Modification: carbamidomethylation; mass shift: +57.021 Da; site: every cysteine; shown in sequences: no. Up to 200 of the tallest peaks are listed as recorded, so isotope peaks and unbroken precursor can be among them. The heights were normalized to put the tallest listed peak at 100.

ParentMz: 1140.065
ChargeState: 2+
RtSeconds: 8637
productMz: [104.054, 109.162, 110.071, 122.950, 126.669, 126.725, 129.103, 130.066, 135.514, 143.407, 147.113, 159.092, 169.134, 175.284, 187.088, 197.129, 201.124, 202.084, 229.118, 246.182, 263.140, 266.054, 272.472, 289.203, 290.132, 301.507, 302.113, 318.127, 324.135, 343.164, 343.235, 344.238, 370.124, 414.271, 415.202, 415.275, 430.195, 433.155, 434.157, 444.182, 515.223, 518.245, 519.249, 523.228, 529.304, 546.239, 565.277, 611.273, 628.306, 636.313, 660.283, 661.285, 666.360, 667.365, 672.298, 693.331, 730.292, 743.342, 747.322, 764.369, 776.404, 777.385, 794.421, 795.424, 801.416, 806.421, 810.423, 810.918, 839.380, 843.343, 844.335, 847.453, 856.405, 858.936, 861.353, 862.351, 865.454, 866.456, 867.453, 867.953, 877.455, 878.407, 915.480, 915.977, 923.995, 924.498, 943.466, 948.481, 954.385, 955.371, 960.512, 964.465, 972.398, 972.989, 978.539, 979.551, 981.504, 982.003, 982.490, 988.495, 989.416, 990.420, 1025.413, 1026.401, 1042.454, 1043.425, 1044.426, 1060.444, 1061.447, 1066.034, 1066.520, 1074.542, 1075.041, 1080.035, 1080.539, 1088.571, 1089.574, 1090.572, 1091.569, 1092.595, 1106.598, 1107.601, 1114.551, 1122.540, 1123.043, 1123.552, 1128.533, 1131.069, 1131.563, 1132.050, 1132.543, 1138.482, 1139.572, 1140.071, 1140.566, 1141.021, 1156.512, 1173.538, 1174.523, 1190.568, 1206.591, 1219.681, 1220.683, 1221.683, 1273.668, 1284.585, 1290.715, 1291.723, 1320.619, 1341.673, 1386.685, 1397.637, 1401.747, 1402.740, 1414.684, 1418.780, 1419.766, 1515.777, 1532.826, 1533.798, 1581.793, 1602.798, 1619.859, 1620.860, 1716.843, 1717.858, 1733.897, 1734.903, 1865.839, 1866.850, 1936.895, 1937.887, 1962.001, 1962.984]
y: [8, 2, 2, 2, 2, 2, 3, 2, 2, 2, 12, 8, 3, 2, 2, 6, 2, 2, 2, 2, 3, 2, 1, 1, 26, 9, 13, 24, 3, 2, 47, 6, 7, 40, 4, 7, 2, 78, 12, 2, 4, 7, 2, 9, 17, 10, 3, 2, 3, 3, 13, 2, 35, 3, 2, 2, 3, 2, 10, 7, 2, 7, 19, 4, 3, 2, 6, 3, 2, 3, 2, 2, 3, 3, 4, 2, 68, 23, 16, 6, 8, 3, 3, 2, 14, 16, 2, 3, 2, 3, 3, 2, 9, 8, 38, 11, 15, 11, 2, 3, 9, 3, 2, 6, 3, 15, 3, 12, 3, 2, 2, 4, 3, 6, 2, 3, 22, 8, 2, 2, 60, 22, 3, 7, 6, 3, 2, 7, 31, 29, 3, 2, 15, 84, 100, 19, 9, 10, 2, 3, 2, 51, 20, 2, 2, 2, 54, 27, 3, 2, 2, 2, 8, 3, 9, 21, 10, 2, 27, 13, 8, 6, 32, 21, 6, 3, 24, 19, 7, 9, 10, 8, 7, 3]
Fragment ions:
- y1 +K, 147.113
- y2 +V, 246.182
- y3 +P, 343.235
- y4 +A, 414.271
- y5 +D, 529.304
- y6 +H, 666.360
- y7 +Q, 794.421
- y8 +A, 865.454
- y9 +I, 978.539
- y10 +Q, 1106.598
- y11 +I, 1219.681
- y12 +A, 1290.715
- y13 +Q, 1418.780
- y14 +N, 1532.826
- y15 +S, 1619.859
- y15 2+, 810.423
- y16 +N, 1733.897
- y17 2+ +L, 923.995
- y18 +D, 1962.001
- y18 2+, 981.504
- y19 2+ +W, 1074.542
- b2 +MW, 318.127
- b3 +D, 433.155
- b4 +L, 546.239
- b5 +N, 660.283
- b6 +S, 747.322
- b7 +N, 861.353
- b8 +Q, 989.416
- b9 +A, 1060.444
- b10 +I, 1173.538
- b12 +QI, 1414.684
- b17, 1936.895
- y1-H2O, 129.103
- y7-H2O, 776.404
- y7-NH3, 777.385
- y8-H2O, 847.453
- y10-NH3, 1089.574
- y13-NH3, 1401.747
- y15-H2O 2+, 801.416
- y16-NH3 2+, 858.936
- y17-NH3 2+, 915.480
- y18-NH3 2+, 972.989
- y19-NH3 2+, 1066.034
- b6-NH3, 730.292
- b7-H2O, 843.343
- b7-NH3, 844.335
- b8-NH3, 972.398
- b9-H2O, 1042.454
- b9-NH3, 1043.425
- b10-NH3, 1156.512
- a2, 290.132
- a4, 518.245
- a12, 1386.685
- p-H2O 2+, 1131.069
- p-NH3 2+, 1131.563
- p 2+, 1140.071
- PV-CO internal, 169.134
- PV internal, 197.129
- DL-CO internal, 201.124
- NS internal, 202.084
- DL internal, 229.118
- WD internal, 302.113
- DLN internal, 343.164
- DLNS internal, 430.195
- NSNQ internal, 444.182
- imm. M, 104.054
- imm. H, 110.071
- imm. W, 159.092
- y3 13C, 344.238
- y4 13C, 415.275
- b3 13C, 434.157
- a4 13C, 519.249
- b5 13C, 661.285
- y6 13C, 667.365
- y7 13C, 795.424
- y15 2+ 13C, 810.918
- b7 13C, 862.351
- y8 13C, 866.456
- y8 13C2, 867.453
- y17-NH3 2+ 13C, 915.977
- y17 2+ 13C, 924.498
- y9 13C, 979.551
- y18 2+ 13C, 982.003
- b8 13C, 990.420
- b9-NH3 13C, 1044.426
- b9 13C, 1061.447
- y19 2+ 13C, 1075.041
- y10-NH3 13C, 1090.572
- y10-NH3 13C2, 1091.569
- y10 13C, 1107.601
- p 2+ 13C, 1140.566
- y11 13C, 1220.683
- y11 13C2, 1221.683
- y12 13C, 1291.723
- y13-NH3 13C, 1402.740
- y15 13C, 1620.860
- y16 13C, 1734.903
- b17 13C, 1937.887
Candidate peptides:
1. MWDLNSNQAIQIAQHDAPVK: firm, 99%
Formula: C99H155N29O31S | Theoretical neutral mass: 2278.1165 Da | Intensity explained: 82% | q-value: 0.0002 | Observed mass: 2278.115 Da | Order not fixed by the main ion series: none

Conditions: The enzyme used for digestion was trypsin. Measured on Q Exactive (HCD).